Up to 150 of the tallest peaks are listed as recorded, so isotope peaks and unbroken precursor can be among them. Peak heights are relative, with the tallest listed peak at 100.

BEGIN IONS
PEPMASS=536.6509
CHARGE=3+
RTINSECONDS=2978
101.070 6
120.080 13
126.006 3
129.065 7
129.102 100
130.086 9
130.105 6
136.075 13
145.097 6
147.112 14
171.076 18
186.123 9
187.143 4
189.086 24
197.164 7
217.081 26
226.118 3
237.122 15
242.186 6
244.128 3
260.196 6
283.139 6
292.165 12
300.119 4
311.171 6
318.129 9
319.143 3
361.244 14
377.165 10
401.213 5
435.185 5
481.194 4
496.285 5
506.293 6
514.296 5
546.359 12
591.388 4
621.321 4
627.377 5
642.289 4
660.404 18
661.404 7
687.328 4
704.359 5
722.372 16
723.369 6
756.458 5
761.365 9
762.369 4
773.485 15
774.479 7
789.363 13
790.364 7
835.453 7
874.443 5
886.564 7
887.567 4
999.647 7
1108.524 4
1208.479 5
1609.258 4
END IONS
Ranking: {"TDTYKLILNGKTLK": "99%"}
Modified residues: none; Calculated mass: 1606.9294 Da; Share of listed intensity explained: 65%; Bonds covered: 11 of 13; Source protein: Immunoglobulin G-binding protein G (spg, P06654); Protein positions: 226-239; Organism: Streptococcus sp.; Order not shown by the fragments: T1-D2, G10-K11
Assigned peaks: 129.102 = y1-H2O, 217.081 = b2, 189.086 = a2, 660.404 = y6, 722.372 = b6, 773.485 = y7, 361.244 = y3, 147.112 = y1, 136.075 = imm. Y, 292.165 = internal YK, 546.359 = y5, 186.123 = internal GK, 318.129 = b3, 130.086 = y1-NH3, 661.404 = y6 isotope, 835.453 = b7, 886.564 = y8, 999.647 = y9, 260.196 = y2, 130.105 = y1-H2O isotope, 506.293 = internal TYKL, 723.369 = b6 isotope, 242.186 = y2-H2O, 704.359 = b6-H2O, 756.458 = y7-NH3, 401.213 = internal NGKT, 300.119 = b3-H2O, 887.567 = y8 isotope, 481.194 = b4

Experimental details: Source species: Homo sapiens. Proteins bound to the tagged peptide were pulled down from two endometrial cancer cell lines with anti-HA antibody and compared with IgG control pull-downs to find interaction partners. The sample: strain: HEC-1-B; material: cells; treatment: anti-HA immunoprecipitation. The proteins had been digested by trypsin. Data were collected with HCD fragmentation on LTQ Orbitrap Elite.